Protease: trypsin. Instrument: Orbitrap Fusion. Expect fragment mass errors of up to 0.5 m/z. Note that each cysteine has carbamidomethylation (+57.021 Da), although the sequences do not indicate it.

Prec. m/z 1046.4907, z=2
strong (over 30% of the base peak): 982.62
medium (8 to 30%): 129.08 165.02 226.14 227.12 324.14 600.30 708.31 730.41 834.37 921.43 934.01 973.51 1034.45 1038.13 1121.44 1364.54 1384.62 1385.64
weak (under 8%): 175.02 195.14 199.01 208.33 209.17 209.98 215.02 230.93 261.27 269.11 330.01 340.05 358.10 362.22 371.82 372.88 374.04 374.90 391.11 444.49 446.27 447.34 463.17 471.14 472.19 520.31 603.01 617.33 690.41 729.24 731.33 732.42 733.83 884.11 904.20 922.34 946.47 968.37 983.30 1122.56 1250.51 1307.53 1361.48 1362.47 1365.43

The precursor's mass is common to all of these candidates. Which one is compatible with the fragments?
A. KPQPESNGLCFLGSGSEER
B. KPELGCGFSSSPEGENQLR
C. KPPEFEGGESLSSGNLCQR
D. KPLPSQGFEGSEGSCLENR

KPPEFEGGESLSSGNLCQR, labeled C. Count the b and y ions that match: 6 for A, 4 for B, 13 for C and 6 for D.

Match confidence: high
What each peak is: 175.02 (y1+); 209.17 (b2-NH3+); 226.14 (b2+); 463.17 (y3+); 690.41 (y5+); 729.24 (y6-H2O+); 834.37 (y7+); 921.43 (y8+); 922.34 (y8+ isotope); 934.01 (y17++); 973.51 (y18-H2O++); 982.62 (y18++); 1034.45 (y9+); 1121.44 (y10+); 1122.56 (y10+ isotope); 1250.51 (y11+); 1307.53 (y12+); 1364.54 (y13+); 1365.43 (y13+ isotope); 1384.62 (b14-H2O+); 1385.64 (b14-NH3+)